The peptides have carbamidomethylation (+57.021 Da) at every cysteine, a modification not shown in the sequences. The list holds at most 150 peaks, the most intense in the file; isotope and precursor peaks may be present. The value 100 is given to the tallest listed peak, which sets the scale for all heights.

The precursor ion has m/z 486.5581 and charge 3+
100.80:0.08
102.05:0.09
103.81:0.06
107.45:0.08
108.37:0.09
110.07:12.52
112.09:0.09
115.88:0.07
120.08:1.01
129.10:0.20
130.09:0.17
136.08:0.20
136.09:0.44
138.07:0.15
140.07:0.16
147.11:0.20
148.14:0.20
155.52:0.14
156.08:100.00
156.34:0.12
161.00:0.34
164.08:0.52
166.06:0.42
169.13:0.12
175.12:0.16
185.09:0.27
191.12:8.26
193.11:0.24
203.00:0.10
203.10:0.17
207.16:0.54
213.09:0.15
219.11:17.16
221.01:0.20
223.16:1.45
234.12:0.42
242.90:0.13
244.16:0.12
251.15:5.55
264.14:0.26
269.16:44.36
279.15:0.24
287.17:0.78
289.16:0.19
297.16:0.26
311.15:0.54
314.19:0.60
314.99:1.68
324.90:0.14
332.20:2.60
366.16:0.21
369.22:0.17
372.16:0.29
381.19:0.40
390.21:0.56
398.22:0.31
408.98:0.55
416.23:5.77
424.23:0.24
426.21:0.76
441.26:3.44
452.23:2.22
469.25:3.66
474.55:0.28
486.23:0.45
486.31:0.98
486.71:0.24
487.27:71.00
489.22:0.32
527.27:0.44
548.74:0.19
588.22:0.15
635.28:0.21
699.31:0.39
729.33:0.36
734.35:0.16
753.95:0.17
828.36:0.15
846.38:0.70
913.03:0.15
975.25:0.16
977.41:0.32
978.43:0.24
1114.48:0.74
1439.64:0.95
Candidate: ETIHMFGDHTNR [0.60]
Explained peaks: 102.05 (a1), 110.07 (imm(H)), 112.09 (imm(R-NH3)), 120.08 (imm(F)), 175.12 (y1), 203.10 (a2), 213.09 (b2-H2O), 264.14 (y4++), 289.16 (y2), 372.16 (y9+++), 390.21 (y3), 489.22 (y8++), 527.27 (y4), 548.74 (y9-H2O++), 699.31 (y6), 828.36 (y7-H2O), 846.38 (y7), 977.41 (y8), 1114.48 (y9)

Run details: Peptides were generated by digestion with trypsin. Run on Orbitrap Fusion Lumos.